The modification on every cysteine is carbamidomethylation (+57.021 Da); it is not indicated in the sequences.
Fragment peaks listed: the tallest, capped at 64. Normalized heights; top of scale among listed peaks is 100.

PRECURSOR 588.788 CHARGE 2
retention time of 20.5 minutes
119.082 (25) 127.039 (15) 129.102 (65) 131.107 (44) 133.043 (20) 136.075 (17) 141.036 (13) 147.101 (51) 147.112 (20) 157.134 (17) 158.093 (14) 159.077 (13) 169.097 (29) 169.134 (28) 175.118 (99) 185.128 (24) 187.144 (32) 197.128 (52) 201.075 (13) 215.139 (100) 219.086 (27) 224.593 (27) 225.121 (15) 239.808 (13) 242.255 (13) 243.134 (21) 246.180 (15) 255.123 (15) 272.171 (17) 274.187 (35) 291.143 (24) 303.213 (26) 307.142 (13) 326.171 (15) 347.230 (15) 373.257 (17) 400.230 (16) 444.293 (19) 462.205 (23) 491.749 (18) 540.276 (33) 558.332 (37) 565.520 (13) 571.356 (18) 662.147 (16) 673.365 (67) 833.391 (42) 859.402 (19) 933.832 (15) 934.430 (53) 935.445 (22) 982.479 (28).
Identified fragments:
133.043	immonium C(cam)
158.093	y1-NH3
175.118	y1
215.139	a2
225.121	b2-H2O
243.134	b2
274.187	y2
326.171	b3-H2O
373.257	y3
444.293	y4
558.332	y5
673.365	y6
833.391	y7
934.430	y8
Peptide call: ELTCDNAVVR, confident, 99%
Molecular formula: C47H81N15O18S | Share of listed intensity explained: 38% | Backbone bonds with an ion: 8 of 9 | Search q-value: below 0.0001 | Observed mass: 1175.561 Da | Stretches of unproven order: E1-L2

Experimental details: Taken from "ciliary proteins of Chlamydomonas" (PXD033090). Species of origin: Chlamydomonas reinhardtii. Conditions of this sample: strain: 21gr (CC-1690, mt+); genotype: wild type; material: cilia. Proteins were subjected to digestion with trypsin. Acquired on Q Exactive HF with HCD.